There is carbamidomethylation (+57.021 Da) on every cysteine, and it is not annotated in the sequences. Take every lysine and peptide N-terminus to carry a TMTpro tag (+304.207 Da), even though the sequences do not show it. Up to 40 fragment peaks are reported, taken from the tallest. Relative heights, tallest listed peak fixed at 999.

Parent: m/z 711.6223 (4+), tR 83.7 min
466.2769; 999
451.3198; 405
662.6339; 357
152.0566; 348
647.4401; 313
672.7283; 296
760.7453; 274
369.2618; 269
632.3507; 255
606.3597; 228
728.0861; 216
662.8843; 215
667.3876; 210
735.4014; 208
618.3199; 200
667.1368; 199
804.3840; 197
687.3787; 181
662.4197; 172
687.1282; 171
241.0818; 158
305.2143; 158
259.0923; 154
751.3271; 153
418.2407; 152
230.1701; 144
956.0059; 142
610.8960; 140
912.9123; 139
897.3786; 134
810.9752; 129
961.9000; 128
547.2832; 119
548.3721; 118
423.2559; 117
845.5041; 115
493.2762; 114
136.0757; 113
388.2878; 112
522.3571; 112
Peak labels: y(4) at 466.2769 | b(1)++ +K at 369.2618 | b(6)++ at 610.8960 | b(10)++ at 810.9752 | y(6)-H3PO4 at 632.3507 | precursor-H3PO4++++ at 687.1282 | intact tag at 305.2143 | precursor-H3PO4++++ M+1 at 687.3787
Likeliest peptide: KPLSVSPSTDGLRS[Phospho]PS[Phospho]PPPR [80%]

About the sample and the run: Material from Mus musculus was analysed. Recorded for this sample: material: pancreas tissue; extract: phosphopeptide enrichment (Fe-NTA). Digestion: trypsin. MS2 spectra: HCD, acquired on Orbitrap Fusion Lumos.